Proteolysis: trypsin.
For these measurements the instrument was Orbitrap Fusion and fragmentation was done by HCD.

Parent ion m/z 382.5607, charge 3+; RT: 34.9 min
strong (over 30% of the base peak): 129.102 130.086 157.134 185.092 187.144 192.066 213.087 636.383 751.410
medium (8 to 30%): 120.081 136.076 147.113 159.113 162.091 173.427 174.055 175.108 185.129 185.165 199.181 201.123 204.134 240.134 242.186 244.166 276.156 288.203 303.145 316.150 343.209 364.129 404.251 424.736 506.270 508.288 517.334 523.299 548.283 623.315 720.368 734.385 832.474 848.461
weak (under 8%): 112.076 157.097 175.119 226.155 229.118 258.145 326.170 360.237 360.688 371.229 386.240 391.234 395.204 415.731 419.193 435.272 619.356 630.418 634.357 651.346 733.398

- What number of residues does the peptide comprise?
  It has 10 residues.

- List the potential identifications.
  ALIPDLYRGK
Confidence: almost certain

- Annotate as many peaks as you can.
  129.10  y1-H2O
130.09  y1-NH3
136.08  imm. Y
147.11  y1
157.13  a2
185.09  int(PD-CO)
185.13  b2
201.12  int(DL-CO)
204.13  y2
213.09  int(PD)
229.12  int(DL)
326.17  int(IPD)
343.21  y3-NH3
360.24  y3
415.73  y7-H2O²⁺
424.74  y7²⁺
506.27  y4-NH3
523.30  y4
548.28  int(DLYR)
619.36  y5-NH3
636.38  y5
733.40  y6-H2O
734.39  y6-NH3
751.41  y6
848.46  y7

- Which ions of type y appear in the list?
  y1, y2, y3, y4, y5, y6 and y7.

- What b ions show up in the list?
  b2.

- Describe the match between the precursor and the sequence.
  With a calculated m/z of 382.5608, the error comes to -0.2 ppm.